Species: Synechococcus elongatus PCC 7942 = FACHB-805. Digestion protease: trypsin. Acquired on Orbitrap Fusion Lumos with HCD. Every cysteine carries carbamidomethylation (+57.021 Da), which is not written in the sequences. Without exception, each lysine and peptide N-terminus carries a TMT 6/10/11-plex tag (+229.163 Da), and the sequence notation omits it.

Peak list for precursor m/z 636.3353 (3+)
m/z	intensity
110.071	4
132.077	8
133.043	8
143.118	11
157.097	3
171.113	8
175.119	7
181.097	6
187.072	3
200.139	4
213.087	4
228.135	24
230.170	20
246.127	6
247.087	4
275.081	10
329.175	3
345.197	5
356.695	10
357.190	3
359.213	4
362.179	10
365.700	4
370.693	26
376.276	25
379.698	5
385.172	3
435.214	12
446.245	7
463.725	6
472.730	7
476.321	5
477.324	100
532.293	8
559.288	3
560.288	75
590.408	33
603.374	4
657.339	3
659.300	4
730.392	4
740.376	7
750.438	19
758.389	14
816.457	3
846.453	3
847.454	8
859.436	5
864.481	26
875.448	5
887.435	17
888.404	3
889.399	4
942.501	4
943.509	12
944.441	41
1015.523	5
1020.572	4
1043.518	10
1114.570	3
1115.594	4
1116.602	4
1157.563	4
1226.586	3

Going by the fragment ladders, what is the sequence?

Neutral mass 1905.984 Da (precursor m/z 636.3353, 3+).

The y ladder begins at 19.018 (water plus a proton) and is read from the C-terminus:
y1 376.276: +357.258 = K(+229.16)
y2 477.324: +101.048 = T
y3 590.408: +113.084 = L/I
y4 750.438: +160.030 = C(+57.02)
y5 864.481: +114.043 = N
y(n) 1020.572: +156.091 = a gap, perhaps R, or G + V
Step from the final y ion to the whole peptide (MH+): 886.42 = an unassigned stretch

b series, N-terminal residue first, counted from a proton (1.007):
b1 345.197: +344.190 = D with the terminal +229.16
b2 446.245: +101.048 = T
b3 560.288: +114.043 = N
b4 657.339: +97.051 = P
b5 758.389: +101.050 = T
b6 887.435: +129.046 = E
b(n) 1043.518: +156.083 = a gap, perhaps R, or G + V
b(n) 1157.563: +114.045 = N

Result: DTNPTE<gap 156.083>NCLTK, incomplete where a mass is shown. Read L as L or I.

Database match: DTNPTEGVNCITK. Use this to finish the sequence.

The gap of 156.083 is GV, calculated 156.090.
Total: 1905.987 Da calculated, 1905.984 Da from the precursor.

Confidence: 0.99
Fragment annotation:
133.043 immonium C(cam)
157.097 internal-GV
187.072 internal-EG
230.170 cleaved tag
247.087 internal-NC-CO
275.081 internal-NC
345.197 b1
376.276 y1
385.172 internal-PTEG
446.245 b2
477.324 y2
532.293 a3
560.288 b3
590.408 y3
657.339 b4
730.392 a5
740.376 b5-H2O
750.438 y4
758.389 b5
847.454 y5-NH3
859.436 a6
864.481 y5
887.435 b6
1015.523 a8
1020.572 y7
1043.518 b8
1157.563 b9